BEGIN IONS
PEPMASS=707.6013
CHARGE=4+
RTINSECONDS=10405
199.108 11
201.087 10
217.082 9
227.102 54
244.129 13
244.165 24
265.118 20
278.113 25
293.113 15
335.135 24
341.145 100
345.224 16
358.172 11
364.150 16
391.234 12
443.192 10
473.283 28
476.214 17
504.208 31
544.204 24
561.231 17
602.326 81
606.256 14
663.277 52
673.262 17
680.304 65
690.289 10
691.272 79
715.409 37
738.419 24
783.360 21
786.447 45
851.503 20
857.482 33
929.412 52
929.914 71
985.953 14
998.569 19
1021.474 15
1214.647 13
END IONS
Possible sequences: {"YEAYGWHVLSHIDGNDLAAIEQAVR": "90%"}
Modifications: none
Chemical formula: C127H187N35O39
Theoretical neutral mass: 2826.3725 Da
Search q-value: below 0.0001
From protein: Transketolase (tkt, Q8KBB9)
Species: Chlorobaculum tepidum
Order taken from the database: Y1-E2, Y4-D16, A23-R25
Assignments: 345.224 = y3, 473.283 = y4, 602.326 = y5, 715.409 = y6, 786.447 = y7, 857.482 = y8, 293.113 = b2, 364.150 = b3, 929.412 = b16^2+, 985.953 = b17^2+, 1021.474 = b18^2+, 265.118 = a2, 929.914 = b16^2+ M+1
Probable co-eluting peptide: EASEFLYALFPK (2+), giving 201.087 = b2, 244.165 = y2, 391.234 = y3, 738.419 = y6, 851.503 = y7, 998.569 = y8, 1214.647 = y10

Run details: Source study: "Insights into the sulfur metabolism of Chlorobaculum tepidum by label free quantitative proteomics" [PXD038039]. Organism of origin: Chlorobaculum tepidum TLS. Recorded for this sample: material: whole cell lysate; time: 40 hours post incubation. Proteolysis was carried out with trypsin. For these spectra the fragmentation method was HCD.